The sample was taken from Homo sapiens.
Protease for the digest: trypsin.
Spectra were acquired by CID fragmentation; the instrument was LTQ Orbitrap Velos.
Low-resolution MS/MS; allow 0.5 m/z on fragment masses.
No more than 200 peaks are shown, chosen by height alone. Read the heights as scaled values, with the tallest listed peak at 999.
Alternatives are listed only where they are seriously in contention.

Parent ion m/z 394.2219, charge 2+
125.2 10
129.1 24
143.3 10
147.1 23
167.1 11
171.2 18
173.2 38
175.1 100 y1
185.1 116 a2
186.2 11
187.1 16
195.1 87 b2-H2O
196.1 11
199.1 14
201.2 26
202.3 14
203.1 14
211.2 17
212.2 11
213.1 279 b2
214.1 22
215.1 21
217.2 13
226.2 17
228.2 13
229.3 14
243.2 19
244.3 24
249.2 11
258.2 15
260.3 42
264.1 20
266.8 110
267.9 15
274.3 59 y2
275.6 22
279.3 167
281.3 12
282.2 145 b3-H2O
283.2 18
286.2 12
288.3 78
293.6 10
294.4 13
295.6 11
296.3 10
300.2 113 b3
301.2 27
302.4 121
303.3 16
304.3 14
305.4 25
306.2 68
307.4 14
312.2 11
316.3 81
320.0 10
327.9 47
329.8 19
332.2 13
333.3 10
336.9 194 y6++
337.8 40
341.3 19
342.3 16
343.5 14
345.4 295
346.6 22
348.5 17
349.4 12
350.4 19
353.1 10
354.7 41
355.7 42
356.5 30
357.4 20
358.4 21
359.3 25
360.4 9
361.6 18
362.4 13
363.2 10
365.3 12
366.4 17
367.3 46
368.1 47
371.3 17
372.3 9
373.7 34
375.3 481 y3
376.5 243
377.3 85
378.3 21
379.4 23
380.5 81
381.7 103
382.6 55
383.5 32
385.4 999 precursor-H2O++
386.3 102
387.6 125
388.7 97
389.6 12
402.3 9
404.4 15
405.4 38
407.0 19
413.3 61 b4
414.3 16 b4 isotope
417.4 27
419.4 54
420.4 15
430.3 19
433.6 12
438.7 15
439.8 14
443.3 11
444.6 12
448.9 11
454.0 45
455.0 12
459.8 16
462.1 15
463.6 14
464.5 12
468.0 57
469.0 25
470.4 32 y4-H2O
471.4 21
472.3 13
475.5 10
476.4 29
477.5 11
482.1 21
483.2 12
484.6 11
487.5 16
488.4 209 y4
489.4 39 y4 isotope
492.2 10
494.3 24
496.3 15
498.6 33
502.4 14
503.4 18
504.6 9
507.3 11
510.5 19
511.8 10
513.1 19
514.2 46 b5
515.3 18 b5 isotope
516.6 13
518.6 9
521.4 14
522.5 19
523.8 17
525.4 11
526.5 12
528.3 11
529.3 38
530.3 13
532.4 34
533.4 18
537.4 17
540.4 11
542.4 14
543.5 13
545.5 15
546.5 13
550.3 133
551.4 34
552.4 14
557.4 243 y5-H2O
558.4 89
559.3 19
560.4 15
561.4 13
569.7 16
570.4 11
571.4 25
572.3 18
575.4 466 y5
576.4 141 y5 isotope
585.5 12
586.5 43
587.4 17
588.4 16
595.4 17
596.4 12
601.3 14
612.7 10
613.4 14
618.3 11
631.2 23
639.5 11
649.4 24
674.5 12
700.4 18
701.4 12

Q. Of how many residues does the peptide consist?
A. It has 7 residues.

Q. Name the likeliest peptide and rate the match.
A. DPSLTVR
Est. probability: 99%

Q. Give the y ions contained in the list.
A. y1, y2, y3, y4, y5 and y6.

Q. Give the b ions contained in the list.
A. b2, b3, b4 and b5.